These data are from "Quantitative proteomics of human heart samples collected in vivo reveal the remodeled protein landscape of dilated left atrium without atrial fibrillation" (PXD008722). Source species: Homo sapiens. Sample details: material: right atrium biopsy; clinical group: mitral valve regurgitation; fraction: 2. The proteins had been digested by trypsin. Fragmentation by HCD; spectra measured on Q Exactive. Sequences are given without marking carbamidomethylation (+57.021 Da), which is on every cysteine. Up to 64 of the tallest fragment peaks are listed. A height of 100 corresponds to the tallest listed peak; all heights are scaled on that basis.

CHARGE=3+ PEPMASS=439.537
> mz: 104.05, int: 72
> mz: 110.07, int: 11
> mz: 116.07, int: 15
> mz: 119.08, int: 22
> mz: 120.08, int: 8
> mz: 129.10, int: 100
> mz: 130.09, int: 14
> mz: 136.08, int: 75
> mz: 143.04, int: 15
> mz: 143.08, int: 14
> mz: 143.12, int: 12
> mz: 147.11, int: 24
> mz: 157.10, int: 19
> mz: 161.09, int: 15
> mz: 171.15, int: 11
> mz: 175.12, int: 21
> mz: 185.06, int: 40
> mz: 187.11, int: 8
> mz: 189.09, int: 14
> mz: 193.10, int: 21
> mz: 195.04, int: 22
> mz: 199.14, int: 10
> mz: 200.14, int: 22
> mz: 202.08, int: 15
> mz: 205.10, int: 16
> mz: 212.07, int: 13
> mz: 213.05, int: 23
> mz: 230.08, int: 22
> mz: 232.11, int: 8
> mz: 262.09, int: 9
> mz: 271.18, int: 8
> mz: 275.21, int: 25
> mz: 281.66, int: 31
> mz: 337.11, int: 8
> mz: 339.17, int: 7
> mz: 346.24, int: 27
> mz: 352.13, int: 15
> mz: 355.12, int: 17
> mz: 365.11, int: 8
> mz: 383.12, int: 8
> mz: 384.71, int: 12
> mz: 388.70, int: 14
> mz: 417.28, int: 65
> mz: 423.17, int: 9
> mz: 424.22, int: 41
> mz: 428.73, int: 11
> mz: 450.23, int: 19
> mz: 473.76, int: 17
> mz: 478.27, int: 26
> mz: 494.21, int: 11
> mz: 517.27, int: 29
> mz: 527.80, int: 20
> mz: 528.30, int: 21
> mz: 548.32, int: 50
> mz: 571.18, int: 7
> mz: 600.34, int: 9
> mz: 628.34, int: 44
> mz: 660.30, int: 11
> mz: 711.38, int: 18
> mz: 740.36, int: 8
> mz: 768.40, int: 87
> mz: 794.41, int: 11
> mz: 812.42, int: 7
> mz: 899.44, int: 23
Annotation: {"immonium M": 104.05, "y1-H2O": 129.10, "y1-NH3": 130.09, "immonium Y": 136.08, "internal AA": 143.08, "y1": 147.11, "internal ST-CO": 161.09, "internal ST": 189.09, "internal AK": 200.14, "a2": 202.08, "b2-H2O": 212.07, "b2-NH3": 213.05, "b2": 230.08, "internal AAK": 271.18, "y2": 275.21, "y3": 346.24, "internal MGY": 352.13, "y7 2+": 384.71, "y4": 417.28, "internal GYMA": 423.17, "y8 2+": 450.23, "y5": 548.32, "y6": 711.38, "y7": 768.40, "y8": 899.44}
Candidate: DNSTMGYMAAKK - high, 99%
PTMs: none; Share of listed intensity explained: 55%; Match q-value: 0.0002; From protein: Heat shock protein HSP 90-alpha (HSP90AA1, P07900); Organism: Homo sapiens; Neutral mass: 1315.589 Da; Residues the ladder does not order: D1-N2, S3-T4